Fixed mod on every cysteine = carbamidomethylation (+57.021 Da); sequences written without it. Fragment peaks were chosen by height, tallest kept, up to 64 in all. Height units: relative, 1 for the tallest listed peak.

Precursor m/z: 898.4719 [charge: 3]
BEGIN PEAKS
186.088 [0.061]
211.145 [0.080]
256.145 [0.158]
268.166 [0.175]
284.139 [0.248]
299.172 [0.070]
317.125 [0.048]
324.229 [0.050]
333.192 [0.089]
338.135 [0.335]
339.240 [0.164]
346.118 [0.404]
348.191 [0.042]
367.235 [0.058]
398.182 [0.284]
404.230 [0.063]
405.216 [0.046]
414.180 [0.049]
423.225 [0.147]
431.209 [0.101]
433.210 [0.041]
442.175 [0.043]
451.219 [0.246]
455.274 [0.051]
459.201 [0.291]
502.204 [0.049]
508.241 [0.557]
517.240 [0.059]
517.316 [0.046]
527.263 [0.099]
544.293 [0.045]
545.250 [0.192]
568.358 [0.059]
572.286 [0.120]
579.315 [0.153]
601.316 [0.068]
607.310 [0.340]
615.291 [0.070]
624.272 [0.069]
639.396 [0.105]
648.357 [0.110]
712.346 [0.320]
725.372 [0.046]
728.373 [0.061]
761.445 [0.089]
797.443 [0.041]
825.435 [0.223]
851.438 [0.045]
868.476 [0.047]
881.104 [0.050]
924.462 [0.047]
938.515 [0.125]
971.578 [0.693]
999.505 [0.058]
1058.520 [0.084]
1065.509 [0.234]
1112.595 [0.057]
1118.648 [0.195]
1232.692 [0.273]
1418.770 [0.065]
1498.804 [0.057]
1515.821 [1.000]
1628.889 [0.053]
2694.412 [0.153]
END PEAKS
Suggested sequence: [Gln->pyro-Glu]-QEPLGVCGQIIPWNFPLLMLAWK, probability 0.99
Molecular formula: C129H193N29O30S2 | Monoisotopic mass: 2692.3910 Da | Precursor error: +1.1 ppm | Intensity explained: 74% | Backbone bonds with an ion: 15 of 22 | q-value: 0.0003
Labelled peaks:
ion	m/z
y2	333.192
y3	404.230
y4	517.316
y5	648.357
y6	761.445
y8	971.578
y9	1118.648
y10	1232.692
y11	1418.770
y12	1515.821
b3	338.135
b4	451.219
b5	508.241
b6	607.310
b10	1065.509
y12-NH3	1498.804
b4-H2O	433.210
a4	423.225
a6	579.315
internal GQ	186.088
internal PL	211.145
internal PW-CO	256.145
internal PLG	268.166
internal PW	284.139
internal GQI	299.172
internal IIP	324.229
internal CGQ	346.118
internal PLGV	367.235
internal PWN	398.182
internal CGQI	459.201
internal PLGVC	527.263
internal PWNF	545.250
internal PLLML	568.358
internal PLLMLA	639.396

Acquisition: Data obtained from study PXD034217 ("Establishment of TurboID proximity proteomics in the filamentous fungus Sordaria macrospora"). Organism(s): Sordaria macrospora. Experimental condition: material: mycelium; medium: Sordaria Westergaard's medium with 50 nM biotin and 40 mg/L arginine; time: 4 days growth; treatment: biotin boost 10 µM, 30 min; extract: biotin affinity purification (Strep-Tactin). Proteins were proteolysed with trypsin. Recorded on Q Exactive HF. Where isotope peaks gave a fragment's charge, it was converted to its singly charged m/z.